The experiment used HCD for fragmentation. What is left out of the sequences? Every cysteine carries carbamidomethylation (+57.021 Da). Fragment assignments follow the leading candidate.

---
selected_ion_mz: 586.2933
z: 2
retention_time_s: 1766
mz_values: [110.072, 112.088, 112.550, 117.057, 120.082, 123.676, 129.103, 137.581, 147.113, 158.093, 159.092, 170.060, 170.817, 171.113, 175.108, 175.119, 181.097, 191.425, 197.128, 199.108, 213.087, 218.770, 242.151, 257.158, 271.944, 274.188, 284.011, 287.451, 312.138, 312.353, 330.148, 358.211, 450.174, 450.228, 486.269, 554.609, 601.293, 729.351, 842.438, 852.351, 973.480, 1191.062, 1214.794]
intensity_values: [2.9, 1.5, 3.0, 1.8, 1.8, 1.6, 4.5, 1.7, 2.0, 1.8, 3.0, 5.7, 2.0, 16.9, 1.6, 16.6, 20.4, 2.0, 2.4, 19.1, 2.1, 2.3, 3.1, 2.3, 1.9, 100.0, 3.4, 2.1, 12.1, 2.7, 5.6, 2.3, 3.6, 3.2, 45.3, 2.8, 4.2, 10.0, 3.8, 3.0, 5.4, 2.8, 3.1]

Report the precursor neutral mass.
1170.572 Da = 2 × (m/z − 1.00728).

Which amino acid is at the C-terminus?
Arginine, R.

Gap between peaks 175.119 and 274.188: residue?
The observed gap, 99.069, agrees with the residue mass of valine (V), 99.068.

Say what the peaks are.
imm R-NH3 112.09, y1-NH3 158.09, a2 171.11, y1 175.12, b2-H2O 181.10, b2 199.11, int DP 213.09, int LQ 242.15, y2-NH3 257.16, y2 274.19, b3-H2O 312.14, b3 330.15, y4 486.27, y5 601.29, y6 729.35, y7 842.44, y8 973.48

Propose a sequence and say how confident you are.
{"PTMLQDPDVR": "99%"}

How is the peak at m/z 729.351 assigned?
The ion y6 accounts for m/z 729.351: the last 6 residues (QDPDVR), charge 1+.

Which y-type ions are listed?
y1, y2, y4, y5, y6, y7 and y8.

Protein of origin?
Sorting nexin-1 (SNX1, Q13596), residues 253 to 262.

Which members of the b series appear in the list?
b2 and b3.